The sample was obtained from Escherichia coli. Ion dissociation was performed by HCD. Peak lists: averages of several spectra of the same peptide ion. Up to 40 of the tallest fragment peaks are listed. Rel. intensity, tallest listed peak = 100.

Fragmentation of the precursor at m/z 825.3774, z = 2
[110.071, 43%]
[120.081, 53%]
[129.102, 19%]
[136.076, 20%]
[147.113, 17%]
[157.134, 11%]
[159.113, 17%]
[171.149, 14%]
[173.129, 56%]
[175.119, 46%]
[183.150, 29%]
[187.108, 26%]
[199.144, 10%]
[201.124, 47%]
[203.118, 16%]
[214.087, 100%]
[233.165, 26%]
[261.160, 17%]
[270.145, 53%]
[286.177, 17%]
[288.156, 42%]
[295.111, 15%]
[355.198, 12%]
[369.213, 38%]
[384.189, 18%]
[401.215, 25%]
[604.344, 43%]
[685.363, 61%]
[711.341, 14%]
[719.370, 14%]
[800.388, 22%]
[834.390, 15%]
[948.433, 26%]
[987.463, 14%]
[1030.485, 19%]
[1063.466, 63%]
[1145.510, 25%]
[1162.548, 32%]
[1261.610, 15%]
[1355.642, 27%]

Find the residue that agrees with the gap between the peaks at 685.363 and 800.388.
The gap comes to 115.025. The residue that fits is asparagine (N) with deamidation, residue mass 115.027.

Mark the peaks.
120.081 = immonium F, 175.119 = y1, 295.111 = b2, 384.189 = y3-NH3, 401.215 = y3, 685.363 = y6, 800.388 = y7, 1030.485 = y9, 1145.510 = y10, 1355.642 = y12

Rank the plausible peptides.
FM[Oxidation]PLDTEN[Deamidated]GQVPER
Confidence in the match: 99%

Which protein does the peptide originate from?
Cell division protein ZapD (zapD, P36680), residues 226 to 239.

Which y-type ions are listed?
y1, y3, y6, y7, y9, y10 and y12.

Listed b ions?
b2.